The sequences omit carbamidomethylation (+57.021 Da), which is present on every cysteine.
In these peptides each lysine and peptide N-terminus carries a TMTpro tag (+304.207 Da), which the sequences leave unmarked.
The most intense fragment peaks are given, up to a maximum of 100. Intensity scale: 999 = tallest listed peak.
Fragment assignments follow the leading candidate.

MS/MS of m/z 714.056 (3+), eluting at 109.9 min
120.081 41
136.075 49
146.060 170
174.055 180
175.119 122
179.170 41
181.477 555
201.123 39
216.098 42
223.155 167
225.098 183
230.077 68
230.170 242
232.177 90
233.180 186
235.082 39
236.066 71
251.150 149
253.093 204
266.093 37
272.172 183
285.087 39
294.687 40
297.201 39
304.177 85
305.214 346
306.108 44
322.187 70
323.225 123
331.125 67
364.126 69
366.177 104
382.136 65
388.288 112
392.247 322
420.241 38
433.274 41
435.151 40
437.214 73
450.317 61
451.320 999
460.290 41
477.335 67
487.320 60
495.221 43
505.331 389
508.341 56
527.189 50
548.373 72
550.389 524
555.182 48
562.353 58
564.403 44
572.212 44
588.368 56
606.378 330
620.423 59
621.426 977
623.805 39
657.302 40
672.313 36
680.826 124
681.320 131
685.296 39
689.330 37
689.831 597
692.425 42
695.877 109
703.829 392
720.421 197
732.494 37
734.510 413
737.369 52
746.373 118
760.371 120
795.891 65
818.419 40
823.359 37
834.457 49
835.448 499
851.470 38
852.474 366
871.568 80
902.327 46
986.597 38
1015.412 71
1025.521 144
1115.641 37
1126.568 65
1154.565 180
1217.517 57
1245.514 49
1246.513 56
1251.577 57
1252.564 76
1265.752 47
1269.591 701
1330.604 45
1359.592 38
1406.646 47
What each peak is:
mz,ion
216.098,internal-TN
223.155,internal-HL-CO
225.098,internal-DH-CO
230.077,internal-ND
251.150,internal-HL
253.093,internal-DH
305.214,cleaved tag
306.108,internal-DW(kyn)
322.187,internal-HLA
331.125,internal-TND
364.126,internal-EDH-H2O
366.177,internal-DHL
382.136,internal-EDH
392.247,b1
435.151,internal-DW(kyn)E
437.214,internal-DHLA
451.320,y1
477.335,a2
487.320,b2-H2O
495.221,internal-EDHL
505.331,b2
550.389,y2
572.212,internal-W(kyn)EDH
588.368,b3-H2O
606.378,b3
621.426,y3
692.425,a4
703.829,b9^2
720.421,b4
734.510,y4
760.371,b10^2
795.891,b11^2
818.419,y11^2
835.448,b5
871.568,y5
986.597,y6
1025.521,b6
1115.641,y7
1126.568,a7
1154.565,b7
1251.577,b8-H2O
1252.564,b8-NH3
1269.591,b8
1406.646,b9
Call: SLTNDW(kyn)EDHLAVK [strong, 90%]
PTMs: oxidation to kynurenine on W6 | Elemental formula: C82[13C]14H152N20[15N]4O30 | Monoisotopic mass: 2139.1457 Da | Backbone bonds with an ion: 12 of 12 | Precursor neutral mass: 2139.146 Da

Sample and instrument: Species listed for the study: Homo sapiens and Mus musculus. Sample conditions: run type: fraction series; material: hippocampus; tmt channels: wild type and Crbn knockout mice (4 each); fraction: 7. Enzyme: trypsin. Spectra were acquired by HCD fragmentation; the instrument was Orbitrap Eclipse.